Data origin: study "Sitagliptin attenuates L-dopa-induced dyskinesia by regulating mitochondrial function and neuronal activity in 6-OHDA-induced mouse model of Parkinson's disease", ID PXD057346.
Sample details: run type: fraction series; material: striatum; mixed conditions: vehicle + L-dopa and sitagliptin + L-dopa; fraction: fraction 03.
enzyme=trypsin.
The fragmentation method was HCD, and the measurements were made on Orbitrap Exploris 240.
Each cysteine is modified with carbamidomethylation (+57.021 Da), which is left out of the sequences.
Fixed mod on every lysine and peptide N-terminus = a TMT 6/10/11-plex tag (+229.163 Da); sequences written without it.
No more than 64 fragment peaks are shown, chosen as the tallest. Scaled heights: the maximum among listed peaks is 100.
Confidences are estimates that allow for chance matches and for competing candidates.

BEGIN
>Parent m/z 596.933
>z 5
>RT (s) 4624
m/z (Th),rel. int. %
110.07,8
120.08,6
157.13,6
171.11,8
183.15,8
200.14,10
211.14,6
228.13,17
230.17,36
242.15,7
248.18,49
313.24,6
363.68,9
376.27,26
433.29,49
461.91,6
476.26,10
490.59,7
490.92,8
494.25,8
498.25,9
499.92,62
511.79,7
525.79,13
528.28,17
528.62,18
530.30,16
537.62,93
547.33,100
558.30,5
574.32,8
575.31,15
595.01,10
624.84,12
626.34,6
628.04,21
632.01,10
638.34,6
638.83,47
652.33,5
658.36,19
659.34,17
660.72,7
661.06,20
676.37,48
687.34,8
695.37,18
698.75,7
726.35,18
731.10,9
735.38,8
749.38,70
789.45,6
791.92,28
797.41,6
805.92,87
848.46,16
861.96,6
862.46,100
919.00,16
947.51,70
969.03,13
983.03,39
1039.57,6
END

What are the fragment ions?
m/z 376.27: y1
m/z 433.29: y2
m/z 547.33: y3
m/z 676.37: y4
m/z 789.45: y5
m/z 461.91: b10(3+)
m/z 749.38: b11(2+)
m/z 499.92: b11(3+)
m/z 805.92: b12(2+)
m/z 537.62: b12(3+)
m/z 862.46: b13(2+)
m/z 575.31: b13(3+)
m/z 919.00: b14(2+)
m/z 947.51: b15(2+)
m/z 632.01: b15(3+)
m/z 983.03: b16(2+)
m/z 1039.57: b17(2+)
m/z 530.30: y3-NH3
m/z 658.36: y4-H2O
m/z 659.34: y4-NH3
m/z 626.34: b9-H2O(2+)
m/z 797.41: b12-NH3(2+)
m/z 171.11: internal IG
m/z 200.14: internal NI-CO
m/z 228.13: internal NI
m/z 242.15: internal IGA
m/z 110.07: immonium H
m/z 120.08: immonium F
m/z 230.17: cleaved tag

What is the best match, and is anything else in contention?
FRGHLDNISNNLLIGAINIENGK
Confidence: very strong
Alternative assignments: n/a

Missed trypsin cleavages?
Missed after R2; count 1.

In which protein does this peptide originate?
Aconitate hydratase, mitochondrial (Aco2, Q99KI0), residues 606 to 628.